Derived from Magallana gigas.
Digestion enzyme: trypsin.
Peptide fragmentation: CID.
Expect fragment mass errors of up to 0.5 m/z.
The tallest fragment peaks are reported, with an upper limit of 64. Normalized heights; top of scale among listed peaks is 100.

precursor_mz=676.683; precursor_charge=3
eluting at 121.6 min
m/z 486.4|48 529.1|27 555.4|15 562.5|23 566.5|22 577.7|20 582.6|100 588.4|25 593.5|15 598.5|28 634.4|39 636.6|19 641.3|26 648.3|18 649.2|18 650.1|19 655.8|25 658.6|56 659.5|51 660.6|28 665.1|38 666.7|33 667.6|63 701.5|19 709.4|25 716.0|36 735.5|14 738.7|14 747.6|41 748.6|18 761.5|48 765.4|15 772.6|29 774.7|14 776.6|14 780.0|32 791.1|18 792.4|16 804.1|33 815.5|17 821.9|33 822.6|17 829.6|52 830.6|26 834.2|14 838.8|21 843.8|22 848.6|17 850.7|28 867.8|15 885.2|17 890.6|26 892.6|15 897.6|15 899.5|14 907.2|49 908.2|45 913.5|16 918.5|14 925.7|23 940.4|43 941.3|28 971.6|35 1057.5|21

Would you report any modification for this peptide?
Yes. On the peptide: carbamidomethylation on C10.

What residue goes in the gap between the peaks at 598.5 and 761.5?
The step is 163.0; tyrosine (Y) has residue mass 163.1 and matches it.

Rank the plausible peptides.
AITIANQANC[Carbamidomethyl]PLYIVHVM (99%)

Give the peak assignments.
y5: 598.5
y6: 761.5
y8: 971.6
y8^2: 486.4
y13^2: 780.0
y14^2: 815.5
b9: 897.6
b10: 1057.5
b12^2: 634.4
b13^2: 716.0
b14^2: 772.6
b15^2: 821.9
b16^2: 890.6
b17^2: 940.4
y9^2 or b6-18: 566.5

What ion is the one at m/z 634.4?
m/z 634.4, ion b12^2, the first 12 residues (AITIANQANCPL), charge 2+.

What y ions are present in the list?
y5, y6, y8, y13 and y14.